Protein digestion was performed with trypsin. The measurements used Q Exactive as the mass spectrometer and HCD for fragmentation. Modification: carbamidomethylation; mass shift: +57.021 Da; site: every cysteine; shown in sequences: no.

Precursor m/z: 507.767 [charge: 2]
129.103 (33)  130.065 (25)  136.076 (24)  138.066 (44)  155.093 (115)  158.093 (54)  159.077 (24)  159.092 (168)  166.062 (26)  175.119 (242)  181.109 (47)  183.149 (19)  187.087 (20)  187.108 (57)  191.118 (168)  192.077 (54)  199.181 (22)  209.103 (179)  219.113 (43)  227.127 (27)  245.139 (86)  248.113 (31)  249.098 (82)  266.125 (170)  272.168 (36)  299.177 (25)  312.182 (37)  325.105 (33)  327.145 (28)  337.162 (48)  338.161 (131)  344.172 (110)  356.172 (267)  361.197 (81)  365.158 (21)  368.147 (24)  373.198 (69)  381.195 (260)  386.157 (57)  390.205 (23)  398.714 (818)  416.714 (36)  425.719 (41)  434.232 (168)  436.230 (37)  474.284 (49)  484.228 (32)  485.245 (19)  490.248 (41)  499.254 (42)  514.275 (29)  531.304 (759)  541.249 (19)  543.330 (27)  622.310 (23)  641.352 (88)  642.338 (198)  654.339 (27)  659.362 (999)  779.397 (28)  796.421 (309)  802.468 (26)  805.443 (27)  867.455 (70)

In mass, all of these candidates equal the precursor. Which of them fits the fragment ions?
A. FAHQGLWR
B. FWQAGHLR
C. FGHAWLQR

Result: A, FAHQGLWR. b and y ions matched: 14 for A, 3 for B and 3 for C.

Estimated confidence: confident
Peaks accounted for: 175.119 -> y1 +R, 361.197 -> y2 +W, 474.284 -> y3 +L, 531.304 -> y4 +G, 659.362 -> y5 +Q, 796.421 -> y6 +H, 398.714 -> y6(2+), 867.455 -> y7 +A, 434.232 -> y7(2+), 219.113 -> b2 +FA, 356.172 -> b3 +H, 484.228 -> b4 +Q, 541.249 -> b5 +G, 654.339 -> b6 +L, 158.093 -> y1-17, 344.172 -> y2-17, 514.275 -> y4-17, 642.338 -> y5-17, 779.397 -> y6-17, 390.205 -> y6-17(2+), 425.719 -> y7-17(2+), 338.161 -> b3-18, 191.118 -> a2, 499.254 -> precursor-17(2+), 181.109 -> int(AH-28), 209.103 -> int(AH), 266.125 -> int(HQ), 337.162 -> int(AHQ), 436.230 -> int(HQGL), 159.092 -> immonium W